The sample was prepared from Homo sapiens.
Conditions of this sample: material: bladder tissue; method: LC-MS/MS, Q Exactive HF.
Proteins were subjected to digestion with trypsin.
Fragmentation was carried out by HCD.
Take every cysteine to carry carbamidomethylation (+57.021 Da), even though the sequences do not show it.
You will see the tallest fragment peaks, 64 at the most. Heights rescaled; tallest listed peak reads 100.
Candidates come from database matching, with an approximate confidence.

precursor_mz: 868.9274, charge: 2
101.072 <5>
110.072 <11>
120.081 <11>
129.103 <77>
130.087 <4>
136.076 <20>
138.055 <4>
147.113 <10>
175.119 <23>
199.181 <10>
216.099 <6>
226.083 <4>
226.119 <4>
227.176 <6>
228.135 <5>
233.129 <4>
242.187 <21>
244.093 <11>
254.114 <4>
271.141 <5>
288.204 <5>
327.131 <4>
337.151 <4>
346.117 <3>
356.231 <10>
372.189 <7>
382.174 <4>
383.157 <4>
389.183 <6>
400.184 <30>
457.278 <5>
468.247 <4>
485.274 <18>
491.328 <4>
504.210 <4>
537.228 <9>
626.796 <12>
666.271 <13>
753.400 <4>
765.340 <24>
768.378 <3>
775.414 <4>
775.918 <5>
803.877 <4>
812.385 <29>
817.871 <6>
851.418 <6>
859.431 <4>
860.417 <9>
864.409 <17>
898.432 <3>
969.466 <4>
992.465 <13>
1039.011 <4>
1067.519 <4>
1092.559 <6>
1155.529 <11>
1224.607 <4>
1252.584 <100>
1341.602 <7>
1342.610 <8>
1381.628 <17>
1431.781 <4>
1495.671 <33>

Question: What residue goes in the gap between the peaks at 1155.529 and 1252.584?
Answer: The spacing of 97.055 matches proline (P), whose residue mass is 97.053.

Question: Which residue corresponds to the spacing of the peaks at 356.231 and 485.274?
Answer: The interval measures 129.043 and matches glutamate (E), residue mass 129.043.

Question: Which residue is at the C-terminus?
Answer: Arginine [R].

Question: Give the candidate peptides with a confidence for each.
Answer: IKNEPYQVVECAMR (confident, 99%)

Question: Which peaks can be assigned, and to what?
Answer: 101.072 is Imm-Q, 136.076 is Imm-Y, 175.119 is y1, 216.099 is int. NE-CO, 226.083 is int. NE-H2O, 228.135 is int. QV, 242.187 is b2, 244.093 is int. NE, 356.231 is b3, 372.189 is int. KNE, 389.183 is int. PYQ, 457.278 is a4, 468.247 is b4-NH3, 485.274 is b4, 504.210 is int. NEPY, 537.228 is y4, 626.796 is y10++, 666.271 is y5, 765.340 is y6, 803.877 is y13-NH3++, 812.385 is y13++, 860.417 is parent-NH3++, 864.409 is y7, 992.465 is y8, 1155.529 is y9, 1252.584 is y10, 1381.628 is y11, 1495.671 is y12

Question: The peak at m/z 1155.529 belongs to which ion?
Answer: Ion y9 is the peak at m/z 1155.529: the last 9 residues (YQVVECAMR), charge 1+.

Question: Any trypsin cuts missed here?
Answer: The chain stayed uncut after K2, which makes 1.

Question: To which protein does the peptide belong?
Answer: Tetratricopeptide repeat protein 17 (TTC17, Q96AE7), residues 238 to 251.

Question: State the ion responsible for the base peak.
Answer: At m/z 1252.584: y10, corresponding to the last 10 residues (PYQVVECAMR), charge 1+.